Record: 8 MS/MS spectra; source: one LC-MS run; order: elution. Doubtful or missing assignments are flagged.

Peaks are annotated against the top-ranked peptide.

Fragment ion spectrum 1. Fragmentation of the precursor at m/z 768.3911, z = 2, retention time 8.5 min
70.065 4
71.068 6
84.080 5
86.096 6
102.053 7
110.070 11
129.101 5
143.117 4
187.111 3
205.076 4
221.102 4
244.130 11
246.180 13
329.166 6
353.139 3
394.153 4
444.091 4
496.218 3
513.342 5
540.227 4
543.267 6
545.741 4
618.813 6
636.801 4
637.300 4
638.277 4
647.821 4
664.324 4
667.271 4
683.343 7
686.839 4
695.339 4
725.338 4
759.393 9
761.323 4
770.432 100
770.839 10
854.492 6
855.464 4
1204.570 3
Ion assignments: 246.180 y2, 618.813 y12 2+, 683.343 y13 2+, 496.218 b10 2+, 545.741 b11 2+, 695.339 b14 2+, 129.101 y1-H2O, 636.801 b13-H2O 2+, 143.117 a2, 759.393 precursor-H2O 2+, 84.080 immonium K-NH3, 86.096 immonium L/I, 102.053 immonium E, 110.070 immonium H, 637.300 b13-H2O 2+ iso1
Best match: GLEGSTHGHDVISVK
Probability correct: 0.90

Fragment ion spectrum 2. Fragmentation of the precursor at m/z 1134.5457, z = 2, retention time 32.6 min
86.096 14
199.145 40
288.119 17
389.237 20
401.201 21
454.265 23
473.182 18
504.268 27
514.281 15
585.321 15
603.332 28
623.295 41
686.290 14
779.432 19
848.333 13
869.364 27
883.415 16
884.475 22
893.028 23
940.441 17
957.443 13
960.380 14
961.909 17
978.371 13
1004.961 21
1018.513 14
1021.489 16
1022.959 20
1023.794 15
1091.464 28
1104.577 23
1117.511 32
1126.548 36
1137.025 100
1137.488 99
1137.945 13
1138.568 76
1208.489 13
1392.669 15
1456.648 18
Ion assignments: 389.237 y3, 504.268 y4, 603.332 y5, 1456.648 y13, 1021.489 y19 2+, 514.281 b5, 1392.669 b13, 940.441 b18 2+, 1004.961 b19 2+, 585.321 y5-H2O, 86.096 immonium L/I
Best match: LLESAIANAEHNESADVDELK
Probability correct: 0.90

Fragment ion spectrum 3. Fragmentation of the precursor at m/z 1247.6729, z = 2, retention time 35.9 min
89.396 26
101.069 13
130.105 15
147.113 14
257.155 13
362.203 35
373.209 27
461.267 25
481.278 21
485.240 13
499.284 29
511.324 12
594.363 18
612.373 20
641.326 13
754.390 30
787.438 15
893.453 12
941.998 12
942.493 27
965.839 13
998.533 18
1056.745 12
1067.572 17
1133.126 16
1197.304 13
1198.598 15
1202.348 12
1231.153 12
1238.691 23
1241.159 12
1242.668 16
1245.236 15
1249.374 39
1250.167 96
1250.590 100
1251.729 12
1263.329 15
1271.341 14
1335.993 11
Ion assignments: 147.113 y1, 362.203 y4, 461.267 y5, 1242.668 y13, 941.998 y20 2+, 998.533 y21 2+, 1133.126 y24 2+, 499.284 b6, 612.373 b7, 481.278 b6-H2O, 594.363 b7-H2O, 101.069 immonium Q
Best match: TAGGIVLPGSAAEKPSQGEVLAVGTGK
Probability correct: 0.90

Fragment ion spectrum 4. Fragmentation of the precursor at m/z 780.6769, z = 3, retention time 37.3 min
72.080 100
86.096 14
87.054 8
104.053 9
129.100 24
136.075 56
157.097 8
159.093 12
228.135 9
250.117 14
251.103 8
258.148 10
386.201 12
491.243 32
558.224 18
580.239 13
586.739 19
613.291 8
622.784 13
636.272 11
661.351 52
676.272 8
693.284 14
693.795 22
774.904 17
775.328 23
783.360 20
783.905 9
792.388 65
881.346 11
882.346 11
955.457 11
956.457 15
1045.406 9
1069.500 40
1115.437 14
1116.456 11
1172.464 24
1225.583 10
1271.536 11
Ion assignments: 491.243 y4, 661.351 y6, 792.388 y7, 955.457 y8, 1069.500 y9, 1225.583 y11, 613.291 y11 2+, 580.239 b5, 881.346 b7, 1115.437 b9, 558.224 b9 2+, 1172.464 b10, 586.739 b10 2+, 1271.536 b11, 636.272 b11 2+, 693.284 b12 2+, 129.100 y1-H2O, 258.148 y2-NH3, 386.201 y3-H2O, 157.097 GV internal, 228.135 AGV internal, 72.080 immonium V, 86.096 immonium L/I, 87.054 immonium N, 104.053 immonium M, 136.075 immonium Y, 159.093 immonium W, 882.346 b7 iso1
Best match: TPHDEWDYAGVNYMGLSEQK
Probability correct: 0.90

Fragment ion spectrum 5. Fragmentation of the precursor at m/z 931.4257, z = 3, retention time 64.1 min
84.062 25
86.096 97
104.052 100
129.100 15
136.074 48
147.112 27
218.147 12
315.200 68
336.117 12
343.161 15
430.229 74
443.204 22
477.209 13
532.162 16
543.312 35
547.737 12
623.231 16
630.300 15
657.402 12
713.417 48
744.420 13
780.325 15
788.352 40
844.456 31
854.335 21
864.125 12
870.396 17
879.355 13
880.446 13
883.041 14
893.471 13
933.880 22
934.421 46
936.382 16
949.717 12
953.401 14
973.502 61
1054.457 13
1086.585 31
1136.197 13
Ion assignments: 147.112 y1, 218.147 y2, 315.200 y3, 430.229 y4, 543.312 y5, 713.417 y7, 844.456 y8, 973.502 y9, 1086.585 y10, 477.209 b5, 953.401 b10, 1054.457 b11, 936.382 b10-NH3, 336.117 YGD internal, 86.096 immonium L/I, 104.052 immonium M, 136.074 immonium Y
Best match: GTGNFGYNAATGEYGDMIEMGILDPAK
Probability correct: 0.90

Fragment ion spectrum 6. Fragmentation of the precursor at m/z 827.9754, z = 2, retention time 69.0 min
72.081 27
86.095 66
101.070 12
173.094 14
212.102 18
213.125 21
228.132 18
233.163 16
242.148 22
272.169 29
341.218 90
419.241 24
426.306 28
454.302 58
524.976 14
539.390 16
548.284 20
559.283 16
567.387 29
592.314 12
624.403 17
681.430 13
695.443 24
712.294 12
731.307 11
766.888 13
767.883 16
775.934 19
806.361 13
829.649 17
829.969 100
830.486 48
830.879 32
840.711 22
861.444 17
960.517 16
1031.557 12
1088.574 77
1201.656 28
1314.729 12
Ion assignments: 272.169 y2, 419.241 y3, 548.284 y4, 861.444 y7, 960.517 y8, 1031.557 y9, 1088.574 y10, 1201.656 y11, 1314.729 y12, 341.218 b3, 454.302 b4, 567.387 b5, 624.403 b6, 695.443 b7, 426.306 a4, 539.390 a5, 228.132 VQ internal, 242.148 QI internal, 72.081 immonium V, 86.095 immonium L/I, 101.070 immonium Q
Best match: IVQIIGAVVDVEFPR
Probability correct: 0.99

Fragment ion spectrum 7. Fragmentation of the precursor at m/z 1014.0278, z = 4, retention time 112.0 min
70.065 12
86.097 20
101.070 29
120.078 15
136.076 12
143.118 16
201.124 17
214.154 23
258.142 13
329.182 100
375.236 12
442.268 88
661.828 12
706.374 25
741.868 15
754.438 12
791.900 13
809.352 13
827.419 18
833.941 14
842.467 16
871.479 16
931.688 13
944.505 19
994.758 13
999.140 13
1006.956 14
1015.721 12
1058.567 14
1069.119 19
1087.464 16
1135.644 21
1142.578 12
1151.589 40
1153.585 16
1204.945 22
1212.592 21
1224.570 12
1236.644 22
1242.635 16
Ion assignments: 375.236 y3, 842.467 y14 2+, 944.505 y16 2+, 1058.567 y18 2+, 1151.589 y20 2+, 1236.644 y22 2+, 201.124 b2, 329.182 b3, 442.268 b4, 833.941 y14-NH3 2+, 1142.578 y20-H2O 2+, 70.065 immonium P, 86.097 immonium L/I, 101.070 immonium Q, 120.078 immonium F
Best match: SIQIPAINESESAAAVAVGEEVFGQVFNETLVHQLVTR
Probability correct: 0.60

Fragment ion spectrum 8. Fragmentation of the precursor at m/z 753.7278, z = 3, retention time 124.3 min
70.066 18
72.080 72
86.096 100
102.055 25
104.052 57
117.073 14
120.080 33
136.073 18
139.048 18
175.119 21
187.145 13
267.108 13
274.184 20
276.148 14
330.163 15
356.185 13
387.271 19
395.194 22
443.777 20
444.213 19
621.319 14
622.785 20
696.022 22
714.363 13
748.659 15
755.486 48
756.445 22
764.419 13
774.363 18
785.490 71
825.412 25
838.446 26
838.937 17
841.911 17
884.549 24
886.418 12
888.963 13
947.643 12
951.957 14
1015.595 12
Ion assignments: 175.119 y1, 274.184 y2, 387.271 y3, 785.490 y7, 884.549 y8, 1015.595 y9, 444.213 b4, 886.418 b8, 72.080 immonium V, 86.096 immonium L/I, 102.055 immonium E, 104.052 immonium M
Best match: VDTQVLDDIMNMVGELVLVR
Probability correct: 0.90

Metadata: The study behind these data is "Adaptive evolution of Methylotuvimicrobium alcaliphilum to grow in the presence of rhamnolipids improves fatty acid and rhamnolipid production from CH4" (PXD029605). Organism of origin: Methylotuvimicrobium alcaliphilum 20Z. Batch cultures in 10 ml Pi medium (3% NaCl) under methane:air at 30°C; cells harvested at 24 and 48 h, stored at −80°C; whole-proteome digestion and LC-MS/MS per published protocol; label-free NSAF quantification. Conditions of this sample: material: cells; medium: Pi medium with methane. Digestion enzyme: trypsin. Measurements were performed with 6550 iFunnel Q-TOF LC/MS as the instrument.